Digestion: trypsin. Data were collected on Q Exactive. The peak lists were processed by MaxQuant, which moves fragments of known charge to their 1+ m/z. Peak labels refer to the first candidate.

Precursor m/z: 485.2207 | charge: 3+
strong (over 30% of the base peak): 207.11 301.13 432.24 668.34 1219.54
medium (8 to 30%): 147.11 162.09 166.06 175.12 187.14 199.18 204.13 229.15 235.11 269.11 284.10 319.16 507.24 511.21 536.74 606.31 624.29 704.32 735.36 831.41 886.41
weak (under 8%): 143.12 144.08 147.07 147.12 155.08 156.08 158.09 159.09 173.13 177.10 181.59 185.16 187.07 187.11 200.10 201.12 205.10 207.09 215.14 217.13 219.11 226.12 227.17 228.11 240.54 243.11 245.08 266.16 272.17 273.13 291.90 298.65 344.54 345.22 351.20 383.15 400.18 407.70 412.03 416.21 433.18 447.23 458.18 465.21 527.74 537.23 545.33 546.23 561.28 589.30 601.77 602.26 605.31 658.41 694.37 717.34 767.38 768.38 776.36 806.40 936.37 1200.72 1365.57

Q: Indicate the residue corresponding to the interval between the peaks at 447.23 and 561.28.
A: Peak-to-peak difference 114.05; matches asparagine (N), residue mass 114.04.

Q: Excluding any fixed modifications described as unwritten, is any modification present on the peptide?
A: No reportable modification.

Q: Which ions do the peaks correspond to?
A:
| m/z | ion |
|---|---|
| 147.11 | y1 |
| 207.11 | a2 |
| 235.11 | b2 |
| 266.16 | y2-H2O |
| 447.23 | y3 |
| 527.74 | y9-H2O(2+) |
| 536.74 | y9(2+) |
| 561.28 | y4 |
| 601.77 | y10-NH3(2+) |
| 886.41 | y7 |
| 1219.54 | y10 |

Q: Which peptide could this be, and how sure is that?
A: SFFGETSHNYHK
Match confidence: highly likely, 95%
Next best: -

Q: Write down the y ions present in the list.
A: y1, y3, y4, y7, y9 and y10.

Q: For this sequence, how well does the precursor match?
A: Calculated m/z: 485.2214; error: -1.3 ppm.

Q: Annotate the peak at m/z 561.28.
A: The peak at m/z 561.28 is assigned to y4, which represents the last 4 residues (NYHK), charge 1+.